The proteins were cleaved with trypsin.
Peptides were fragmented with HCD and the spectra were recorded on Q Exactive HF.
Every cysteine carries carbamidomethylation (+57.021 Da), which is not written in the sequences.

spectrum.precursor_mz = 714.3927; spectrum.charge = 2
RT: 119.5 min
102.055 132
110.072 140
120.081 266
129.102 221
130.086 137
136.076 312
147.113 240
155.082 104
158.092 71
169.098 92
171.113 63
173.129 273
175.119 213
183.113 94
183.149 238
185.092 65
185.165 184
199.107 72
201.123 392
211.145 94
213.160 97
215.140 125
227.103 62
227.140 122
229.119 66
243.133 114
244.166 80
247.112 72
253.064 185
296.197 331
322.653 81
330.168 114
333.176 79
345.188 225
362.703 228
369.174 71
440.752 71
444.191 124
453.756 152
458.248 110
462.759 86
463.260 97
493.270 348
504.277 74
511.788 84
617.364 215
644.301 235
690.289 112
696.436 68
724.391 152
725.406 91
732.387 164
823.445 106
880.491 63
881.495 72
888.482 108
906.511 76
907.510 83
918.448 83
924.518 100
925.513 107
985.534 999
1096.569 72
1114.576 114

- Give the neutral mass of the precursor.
  (m/z − 1.00728) × 2 = 1426.771 Da.

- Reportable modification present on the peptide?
  Nope.

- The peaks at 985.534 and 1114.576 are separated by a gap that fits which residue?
  A residue mass of 129.043, that of glutamate (E), matches the observed gap of 129.042.

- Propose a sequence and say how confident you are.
  ISIEPGVDIEVTR [99%]

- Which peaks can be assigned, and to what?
  102.055 imm. E | 158.092 y1-NH3 | 173.129 a2 | 175.119 y1 | 183.113 b2-H2O | 201.123 b2 | 296.197 b3-H2O | 330.168 internal SIE | 493.270 y9++ | 504.277 y4 | 617.364 y5 | 732.387 y6 | 888.482 y8 | 985.534 y9 | 1096.569 y10-H2O | 1114.576 y10

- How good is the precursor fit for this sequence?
  By calculation the m/z is 714.3907, which means an error of +2.9 ppm.

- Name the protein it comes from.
  Small ribosomal subunit protein uS10 (rps-20, Q8WQA8, Caenorhabditis elegans), residues 103 to 115.

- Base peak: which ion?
  The peak at m/z 985.534 is the ion y9, which here means the last 9 residues (PGVDIEVTR), charge 1+.

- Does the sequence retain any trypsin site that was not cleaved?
  Count: 0.